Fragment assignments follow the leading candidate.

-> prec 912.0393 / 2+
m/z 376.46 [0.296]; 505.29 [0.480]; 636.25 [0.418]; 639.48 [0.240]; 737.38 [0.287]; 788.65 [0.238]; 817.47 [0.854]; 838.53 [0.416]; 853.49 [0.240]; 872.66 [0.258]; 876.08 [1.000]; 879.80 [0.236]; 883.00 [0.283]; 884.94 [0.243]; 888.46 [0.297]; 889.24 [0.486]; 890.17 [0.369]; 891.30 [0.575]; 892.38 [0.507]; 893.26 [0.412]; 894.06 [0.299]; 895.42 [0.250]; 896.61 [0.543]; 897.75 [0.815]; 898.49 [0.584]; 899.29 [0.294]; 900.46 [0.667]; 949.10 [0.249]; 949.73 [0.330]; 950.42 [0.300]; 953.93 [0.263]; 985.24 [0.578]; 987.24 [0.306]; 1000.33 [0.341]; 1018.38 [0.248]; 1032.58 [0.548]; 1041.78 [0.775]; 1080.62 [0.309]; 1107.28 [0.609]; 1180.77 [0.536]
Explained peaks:
376.46 y1 +K[+229.1629]
853.49 y5
1041.78 b8
838.53 b6-H2O
Top hit: [+229.1629]-MGLIIVNAWYGK[+229.1629]
Confidence in the match: fairly high, 90%
Next best: none in contention
Modified residues: a TMT 6/10/11-plex tag on the N-terminus and a TMT 6/10/11-plex tag on K12
Elemental formula: C81[13C]8H141N17[15N]2O19S
Calculated monoisotopic mass: 1822.0581 Da
Precursor error: +3.3 ppm
Backbone bonds with an ion: 3 of 11
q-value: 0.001
Protein match: DnaJ homolog subfamily C member 11 (DNAJC11, Q9NVH1)
Residues: 460-471
Protein's organism: Homo sapiens
Neutral mass: 1822.064 Da
Order not fixed by the main ion series: M1-N7, W9-G11

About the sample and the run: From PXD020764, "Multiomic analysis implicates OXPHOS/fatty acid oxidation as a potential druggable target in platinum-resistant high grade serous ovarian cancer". This sample is of Homo sapiens origin. Conditions of this sample: material: cells; health: high grade serous ovarian cancer; extract: acetyl-lysine peptide enrichment (acetylome); multiplexed conditions: cell line pairs (platinum-sensitive and resistant), carboplatin 8 h, 24 h or vehicle, plus bridge channel. Digestion: trypsin. Fragmentation by CID; spectra measured on Orbitrap Fusion. Fragments were measured at unit resolution, so match them within 0.5 m/z.